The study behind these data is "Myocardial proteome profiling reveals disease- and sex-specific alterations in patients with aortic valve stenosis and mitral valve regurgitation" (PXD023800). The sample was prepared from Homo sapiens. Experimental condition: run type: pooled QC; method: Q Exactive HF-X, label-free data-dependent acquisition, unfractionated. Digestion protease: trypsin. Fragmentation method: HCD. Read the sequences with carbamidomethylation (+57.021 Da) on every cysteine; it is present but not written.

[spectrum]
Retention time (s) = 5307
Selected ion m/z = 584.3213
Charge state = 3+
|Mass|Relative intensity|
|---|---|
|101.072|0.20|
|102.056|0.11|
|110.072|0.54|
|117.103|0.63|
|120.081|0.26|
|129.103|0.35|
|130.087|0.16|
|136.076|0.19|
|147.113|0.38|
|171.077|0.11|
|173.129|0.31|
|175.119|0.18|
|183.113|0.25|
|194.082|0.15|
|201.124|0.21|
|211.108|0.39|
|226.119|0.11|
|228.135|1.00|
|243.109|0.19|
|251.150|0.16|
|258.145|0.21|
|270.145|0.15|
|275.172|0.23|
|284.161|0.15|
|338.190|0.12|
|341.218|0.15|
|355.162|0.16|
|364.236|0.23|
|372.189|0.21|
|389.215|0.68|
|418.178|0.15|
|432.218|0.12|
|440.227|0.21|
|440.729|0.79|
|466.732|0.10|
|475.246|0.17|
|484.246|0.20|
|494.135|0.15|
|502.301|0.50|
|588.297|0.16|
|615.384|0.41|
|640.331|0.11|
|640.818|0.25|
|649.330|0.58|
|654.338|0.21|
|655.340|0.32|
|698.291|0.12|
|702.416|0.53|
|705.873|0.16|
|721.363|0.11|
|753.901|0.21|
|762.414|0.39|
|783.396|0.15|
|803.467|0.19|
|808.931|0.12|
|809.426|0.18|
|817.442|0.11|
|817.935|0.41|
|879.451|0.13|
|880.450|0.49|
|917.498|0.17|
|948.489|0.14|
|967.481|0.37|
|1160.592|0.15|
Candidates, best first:
* VQLLHS[Formyl]QNTSLINQK [85%]
* another sequence or form [15%]
Mods: formylation on S6 | Formula: C75H127N23O25 | Monoisotopic mass: 1749.9373 Da | Matched intensity: 61% | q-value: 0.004 | Residues the ladder does not order: V1-Q2, S6-Q7
Annotation:
y1	147.113
y2	275.172
y3	389.215
y4	502.301
y5	615.384
y6	702.416
y7	803.467
y8	917.498
y10	1160.592
y11 2+	649.330
y12 2+	705.873
y13 2+	762.414
b2	228.135
b3	341.218
b8	948.489
y1-H2O	129.103
y1-NH3	130.087
y2-NH3	258.145
y3-NH3	372.189
y11-H2O 2+	640.331
y11-NH3 2+	640.818
y13-NH3 2+	753.901
y14-H2O 2+	817.442
y14-NH3 2+	817.935
b2-NH3	211.108
internal SL-CO	173.129
internal SL-H2O	183.113
internal SL	201.124
internal QN	243.109
internal LH	251.150
internal LLH	364.236
immonium Q	101.072
immonium H	110.072